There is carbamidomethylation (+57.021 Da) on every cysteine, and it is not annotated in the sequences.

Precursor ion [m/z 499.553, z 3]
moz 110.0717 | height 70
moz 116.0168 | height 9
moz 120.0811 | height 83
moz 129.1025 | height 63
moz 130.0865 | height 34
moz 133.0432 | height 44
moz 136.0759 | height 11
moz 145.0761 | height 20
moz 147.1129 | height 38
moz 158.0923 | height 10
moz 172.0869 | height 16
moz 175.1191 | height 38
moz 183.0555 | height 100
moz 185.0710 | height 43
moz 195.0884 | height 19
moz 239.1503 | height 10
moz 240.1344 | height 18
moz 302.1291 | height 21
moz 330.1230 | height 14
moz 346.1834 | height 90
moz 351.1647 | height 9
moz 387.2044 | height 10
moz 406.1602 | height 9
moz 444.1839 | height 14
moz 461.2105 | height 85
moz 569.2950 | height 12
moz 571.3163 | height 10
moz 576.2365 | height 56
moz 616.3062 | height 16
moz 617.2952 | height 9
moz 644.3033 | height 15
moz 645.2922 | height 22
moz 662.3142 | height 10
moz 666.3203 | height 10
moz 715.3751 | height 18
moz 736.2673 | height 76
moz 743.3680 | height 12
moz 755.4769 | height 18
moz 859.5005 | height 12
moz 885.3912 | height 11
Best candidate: QKEEFVCDN(deam)GNR
Confidence in the match: 0.98
Formula: C60H93N19O24S | Calculated mass: 1495.6362 Da | Intensity explained: 50% | Backbone bonds with an ion: 6 of 11 | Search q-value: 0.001 | Precursor neutral mass: 1495.637 Da | Order not shown by the fragments: Q1-F5, G10-N11
What each peak is:
120.0811,b2-H2O++
133.0432,immonium C(cam)
158.0923,y1-NH3
175.1191,y1
239.1503,b2-H2O
240.1344,b2-NH3
346.1834,y3
406.1602,internal EEF
444.1839,y4-NH3
461.2105,y4
576.2365,y5
644.3033,b5-H2O
645.2922,b5-NH3
662.3142,b5
736.2673,y6
743.3680,b6-H2O

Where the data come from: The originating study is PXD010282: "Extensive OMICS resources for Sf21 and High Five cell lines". Organisms in this study: Spodoptera frugiperda and Trichoplusia ni. Sample details: strain: Sf21; material: cells; extract: tryptic peptides, high pH reversed-phase prefractionated; method: MaxQuant Andromeda peak list, HCD FTMS. Digestion: trypsin. Multiply charged fragments may be listed at their singly charged m/z, since the data were charge-deconvoluted.